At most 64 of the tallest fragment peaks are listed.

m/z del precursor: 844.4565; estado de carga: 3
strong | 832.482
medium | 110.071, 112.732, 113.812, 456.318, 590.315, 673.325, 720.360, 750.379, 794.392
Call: IFGDPNSHMPFKSKLLMIISQK, 60%
Precursor neutral mass: 2530.348 Da
Peak identities: 110.07 is Imm-H, 832.48 is y7

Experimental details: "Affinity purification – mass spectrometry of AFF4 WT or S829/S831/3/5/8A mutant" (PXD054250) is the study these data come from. Sample source (organism): Homo sapiens. Sample details: strain: HEK293T; material: cells; treatment: insulin; dose: 100 nM; time: 30 min; extract: anti-FLAG immunoprecipitation. Peptides were generated by digestion with trypsin. The mass spectrometer was Orbitrap Fusion Lumos. These are deconvoluted peaks, so an ion of higher charge, the precursor included, can appear at its 1+ m/z.